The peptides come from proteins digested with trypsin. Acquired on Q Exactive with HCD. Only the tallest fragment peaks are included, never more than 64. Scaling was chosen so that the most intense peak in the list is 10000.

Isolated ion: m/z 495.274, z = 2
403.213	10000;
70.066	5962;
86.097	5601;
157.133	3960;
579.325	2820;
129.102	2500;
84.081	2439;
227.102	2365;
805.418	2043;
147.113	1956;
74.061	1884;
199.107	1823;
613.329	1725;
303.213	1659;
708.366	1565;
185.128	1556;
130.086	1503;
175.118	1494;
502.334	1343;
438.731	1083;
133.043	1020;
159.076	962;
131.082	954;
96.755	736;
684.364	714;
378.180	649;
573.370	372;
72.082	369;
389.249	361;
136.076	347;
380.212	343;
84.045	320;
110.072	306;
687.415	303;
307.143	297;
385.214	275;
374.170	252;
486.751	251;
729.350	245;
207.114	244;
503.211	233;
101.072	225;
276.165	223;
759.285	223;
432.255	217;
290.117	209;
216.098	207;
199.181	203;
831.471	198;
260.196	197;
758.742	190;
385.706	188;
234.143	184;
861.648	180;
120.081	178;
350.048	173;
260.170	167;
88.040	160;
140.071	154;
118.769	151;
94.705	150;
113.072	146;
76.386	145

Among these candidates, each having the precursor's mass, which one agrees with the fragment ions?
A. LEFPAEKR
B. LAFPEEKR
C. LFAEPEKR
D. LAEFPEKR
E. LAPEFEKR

Candidate E.

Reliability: near certain, 99%
Fragment matches: 175.118 is y1; 303.213 is y2; 432.255 is y3; 579.325 is y4; 708.366 is y5; 805.418 is y6; 403.213 is y6²⁺; 438.731 is y7²⁺; 185.128 is b2; 157.133 is a2; 199.107 is int(PE-CO); 227.102 is int(PE); 374.170 is int(PEF); 503.211 is int(PEFE); 70.066 is immonium P; 84.045 is immonium E-H2O; 84.081 is immonium K-NH3; 86.097 is immonium L/I; 120.081 is immonium F